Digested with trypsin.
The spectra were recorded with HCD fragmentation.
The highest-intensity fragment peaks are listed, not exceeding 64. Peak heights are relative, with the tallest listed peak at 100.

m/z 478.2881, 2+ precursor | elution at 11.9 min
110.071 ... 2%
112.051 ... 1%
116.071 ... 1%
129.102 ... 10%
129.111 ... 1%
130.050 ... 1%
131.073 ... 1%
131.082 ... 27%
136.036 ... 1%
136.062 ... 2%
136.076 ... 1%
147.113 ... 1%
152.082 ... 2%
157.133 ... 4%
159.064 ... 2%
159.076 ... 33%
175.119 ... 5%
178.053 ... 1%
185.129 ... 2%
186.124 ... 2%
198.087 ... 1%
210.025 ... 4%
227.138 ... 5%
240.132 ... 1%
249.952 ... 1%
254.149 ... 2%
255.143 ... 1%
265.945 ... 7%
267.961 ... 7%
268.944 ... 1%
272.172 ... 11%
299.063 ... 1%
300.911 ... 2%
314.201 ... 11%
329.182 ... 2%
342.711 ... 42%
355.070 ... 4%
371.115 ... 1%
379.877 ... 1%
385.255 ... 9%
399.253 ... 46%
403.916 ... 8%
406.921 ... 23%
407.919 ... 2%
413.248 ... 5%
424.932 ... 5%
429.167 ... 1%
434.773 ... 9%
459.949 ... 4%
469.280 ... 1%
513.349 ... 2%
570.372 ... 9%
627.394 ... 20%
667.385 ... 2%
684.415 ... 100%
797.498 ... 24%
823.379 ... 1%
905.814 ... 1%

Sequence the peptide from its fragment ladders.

Given a precursor m/z of 478.2881 and a charge of 2+, the neutral mass equals 954.562 Da.

y ladder (C-terminus first), start = water + proton (19.018):
y1 175.119: +156.101 = R
y2 272.172: +97.053 = P
y3 385.255: +113.083 = L/I
y4 513.349: +128.094 = K
y5 570.372: +57.023 = G
y6 627.394: +57.022 = G
y8 797.498: +170.104 = possibly A + V, or G + L/I (order not shown)
From the last y ion up to MH+: 158.07 = possibly A + S, or G + T (order not shown)

With a proton (1.007) as the starting point, the b ladder from the N-terminus reads:
b2 159.076: +158.069 = possibly A + S, or G + T (order not shown)
b4 329.182: +170.106 = possibly A + V, or G + L/I (order not shown)

So far the sequence reads (158.069 Da)(170.106 Da)GGKLPR, with masses in place of the unread parts. Mass does not tell L from I, so L stands for either.

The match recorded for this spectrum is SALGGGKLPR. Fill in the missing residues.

158.069 Da is SA, whose residues add up to 158.069.
170.106 Da is LG, whose residues add up to 170.106.
Calculated mass 954.561 Da; observed 954.562 Da.

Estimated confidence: very strong
Peaks accounted for:
mz,ion
131.08,a2
157.13,internal AL-CO
159.08,b2
175.12,y1
185.13,internal AL
186.12,internal GK
254.15,b3-H2O
255.14,y2-NH3
272.17,y2
314.20,y6²⁺
329.18,b4
385.26,y3
399.25,y8²⁺
434.77,y9²⁺
469.28,precursor-H2O²⁺
513.35,y4
570.37,y5
627.39,y6
797.50,y8